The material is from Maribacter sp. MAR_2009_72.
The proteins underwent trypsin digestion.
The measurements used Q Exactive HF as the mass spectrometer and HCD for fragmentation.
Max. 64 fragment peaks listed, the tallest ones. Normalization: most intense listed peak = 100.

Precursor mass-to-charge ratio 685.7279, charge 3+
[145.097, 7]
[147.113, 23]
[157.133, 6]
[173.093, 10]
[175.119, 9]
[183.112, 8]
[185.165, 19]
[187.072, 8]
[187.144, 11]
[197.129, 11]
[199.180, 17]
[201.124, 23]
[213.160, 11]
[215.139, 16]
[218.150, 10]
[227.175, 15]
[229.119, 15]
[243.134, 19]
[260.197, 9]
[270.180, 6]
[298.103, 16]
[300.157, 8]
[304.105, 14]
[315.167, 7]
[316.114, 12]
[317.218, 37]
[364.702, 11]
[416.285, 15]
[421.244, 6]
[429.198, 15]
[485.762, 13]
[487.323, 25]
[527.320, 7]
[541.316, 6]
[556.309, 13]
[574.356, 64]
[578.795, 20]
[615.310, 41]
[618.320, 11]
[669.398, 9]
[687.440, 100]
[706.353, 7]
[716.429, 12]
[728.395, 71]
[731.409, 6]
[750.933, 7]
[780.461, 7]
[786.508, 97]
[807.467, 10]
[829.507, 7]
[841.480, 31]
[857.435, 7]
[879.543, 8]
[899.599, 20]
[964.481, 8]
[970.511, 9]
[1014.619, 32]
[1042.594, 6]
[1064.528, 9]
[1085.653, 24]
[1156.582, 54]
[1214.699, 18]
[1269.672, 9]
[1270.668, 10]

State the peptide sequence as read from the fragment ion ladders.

The precursor at m/z 685.7279, charge 3+, has a neutral mass of 2054.162 Da.

y series | from C-terminus | start H2O + H+ (19.018):
y1 147.113: +128.095 = K
y2 260.197: +113.084 = L/I
y3 317.218: +57.021 = G
y4 416.285: +99.067 = V
y5 487.323: +71.038 = A
y6 574.356: +87.033 = S
y7 687.440: +113.084 = L/I
y8 786.508: +99.068 = V
y9 899.599: +113.091 = L/I
y10 1014.619: +115.020 = D
y11 1085.653: +71.034 = A
y12 1214.699: +129.046 = E
How far from the last y ion to MH+? 840.47 = an unresolved gap

b series, read from the N-terminus, starting from a proton (1.007):
b2 173.093: +172.086 = a mass that would fit A + T
b? 615.310: +442.217 = an unresolved gap
b? 728.395: +113.085 = L/I
b? 841.480: +113.085 = L/I
b? 970.511: +129.031 = E
b? 1156.582: +186.071 = a mass that would fit W, or A + D, or E + G
b? 1269.672: +113.090 = L/I

What the steps support is [gap 172.086][gap 442.217]LLEADLVLSAVGLK; they leave the rest open. Any L could be I.

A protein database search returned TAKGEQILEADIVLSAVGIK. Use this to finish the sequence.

The gap of 172.086 is TA, calculated 172.085.
The gap of 442.217 is KGEQ, calculated 442.218.
Peptide mass: 2054.162 Da (calculated).

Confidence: very high, 99%
Fragment annotation: 147.113 y1 | 260.197 y2 | 317.218 y3 | 416.285 y4 | 487.323 y5 | 574.356 y6 | 687.440 y7 | 786.508 y8 | 899.599 y9 | 1014.619 y10 | 1085.653 y11 | 1214.699 y12 | 173.093 b2 | 615.310 b6 | 728.395 b7 | 364.702 b7++ | 841.480 b8 | 421.244 b8++ | 970.511 b9 | 485.762 b9++ | 1156.582 b11 | 578.795 b11++ | 1269.672 b12 | 145.097 a2 | 183.112 int(LS-H2O) | 185.165 int(IV-CO) | 187.072 int(GE) | 199.180 int(IL-CO) | 201.124 int(LS) | 213.160 int(IV) | 215.139 int(LE-CO) | 227.175 int(IL) | 229.119 int(DI) | 243.134 int(LE) | 270.180 int(VGI) | 298.103 int(EAD-H2O) | 300.157 int(ADI) | 315.167 int(KGE) | 316.114 int(EAD) | 429.198 int(LEAD) | 1270.668 b12 M+1